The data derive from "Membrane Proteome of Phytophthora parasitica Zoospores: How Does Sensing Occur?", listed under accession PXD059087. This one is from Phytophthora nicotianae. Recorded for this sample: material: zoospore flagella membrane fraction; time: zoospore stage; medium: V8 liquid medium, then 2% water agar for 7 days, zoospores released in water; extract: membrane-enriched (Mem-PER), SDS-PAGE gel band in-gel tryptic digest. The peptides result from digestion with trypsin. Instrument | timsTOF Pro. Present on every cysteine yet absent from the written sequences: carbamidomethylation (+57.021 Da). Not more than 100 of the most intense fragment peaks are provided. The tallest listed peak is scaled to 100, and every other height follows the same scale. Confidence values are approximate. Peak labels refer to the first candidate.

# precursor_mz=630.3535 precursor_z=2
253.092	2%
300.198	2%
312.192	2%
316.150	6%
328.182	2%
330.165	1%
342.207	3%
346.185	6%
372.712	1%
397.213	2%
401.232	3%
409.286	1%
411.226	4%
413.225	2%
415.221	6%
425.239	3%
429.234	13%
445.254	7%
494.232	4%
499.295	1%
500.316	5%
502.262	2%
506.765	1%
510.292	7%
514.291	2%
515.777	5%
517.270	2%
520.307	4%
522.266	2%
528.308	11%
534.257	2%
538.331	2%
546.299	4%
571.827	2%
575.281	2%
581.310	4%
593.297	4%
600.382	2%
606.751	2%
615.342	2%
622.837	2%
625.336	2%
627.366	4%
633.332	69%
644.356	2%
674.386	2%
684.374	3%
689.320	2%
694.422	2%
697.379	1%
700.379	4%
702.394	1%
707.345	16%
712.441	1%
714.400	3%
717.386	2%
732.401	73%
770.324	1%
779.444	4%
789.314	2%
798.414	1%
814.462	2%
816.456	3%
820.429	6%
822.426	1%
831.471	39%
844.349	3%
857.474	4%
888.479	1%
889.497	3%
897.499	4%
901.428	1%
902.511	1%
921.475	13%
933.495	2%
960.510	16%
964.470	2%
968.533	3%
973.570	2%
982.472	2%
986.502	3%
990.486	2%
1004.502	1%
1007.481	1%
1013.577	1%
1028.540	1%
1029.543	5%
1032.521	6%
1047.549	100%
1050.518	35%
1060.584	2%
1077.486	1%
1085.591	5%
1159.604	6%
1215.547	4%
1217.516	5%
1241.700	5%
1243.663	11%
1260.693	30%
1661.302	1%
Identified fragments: y3 +NGR (346.185) | y4 +V (445.254) | y5 +T (546.299) | y6 +S (633.332) | y7 +V (732.401) | y8 +V (831.471) | y9 +E (960.510) | y10 +S (1047.549) | b4 (429.234) | b5 +V (528.308) | b6 +V (627.366) | b7 +S (714.400) | b11 (1085.591) | y10-18 (1029.543) | b4-18 (411.226) | b5-18 (510.292) | internal-SEV (316.150) | internal-ISE (330.165) | internal-SEVV (415.221)
Rank 1: VISEVVSTVNGR, probability 0.99
Modified residues: none
Precursor error: +3.4 ppm
Share of listed intensity explained: 57%
Bond coverage: 9 of 11
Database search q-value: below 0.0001
Protein: 4-hydroxy-tetrahydrodipicolinate synthase (AM587_10013520, W2JBS0)
Protein's organism: Phytophthora nicotianae
Observed mass: 1258.692 Da
Residues whose order the peaks leave open: V1-I2, N10-G11